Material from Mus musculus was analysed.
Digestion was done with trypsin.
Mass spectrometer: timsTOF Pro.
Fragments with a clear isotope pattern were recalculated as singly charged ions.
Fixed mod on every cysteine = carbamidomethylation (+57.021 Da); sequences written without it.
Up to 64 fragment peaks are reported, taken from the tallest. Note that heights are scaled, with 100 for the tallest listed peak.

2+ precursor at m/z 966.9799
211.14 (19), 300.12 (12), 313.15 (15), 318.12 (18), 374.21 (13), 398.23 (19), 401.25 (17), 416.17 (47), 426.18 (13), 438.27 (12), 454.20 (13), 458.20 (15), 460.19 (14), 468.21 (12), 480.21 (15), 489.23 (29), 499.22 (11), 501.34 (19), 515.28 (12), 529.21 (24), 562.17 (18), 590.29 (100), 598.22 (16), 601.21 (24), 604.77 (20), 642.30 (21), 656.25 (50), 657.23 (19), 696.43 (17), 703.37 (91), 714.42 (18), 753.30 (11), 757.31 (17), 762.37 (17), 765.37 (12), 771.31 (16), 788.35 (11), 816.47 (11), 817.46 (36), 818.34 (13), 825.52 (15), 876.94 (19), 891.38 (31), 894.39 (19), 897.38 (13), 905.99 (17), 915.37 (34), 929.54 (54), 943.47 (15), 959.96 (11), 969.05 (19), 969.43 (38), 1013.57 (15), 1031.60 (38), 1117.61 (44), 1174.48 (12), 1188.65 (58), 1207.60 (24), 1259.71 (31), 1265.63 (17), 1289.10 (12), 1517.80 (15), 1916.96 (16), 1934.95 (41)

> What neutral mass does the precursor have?
1931.945 Da; that is (m/z − 1.00728) times 2.

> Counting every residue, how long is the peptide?
18 residues long.

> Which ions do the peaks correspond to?
374.21,y3
489.23,y4
590.29,y5
703.37,y6
816.47,y7
929.54,y8
1117.61,y10
1188.65,y11
1259.71,y12
1517.80,y14
416.17,b4
1013.57,y9-NH3
656.25,b6-H2O
657.23,b6-NH3

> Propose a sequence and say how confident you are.
- EGTQEEAASTLLLTDAQR, high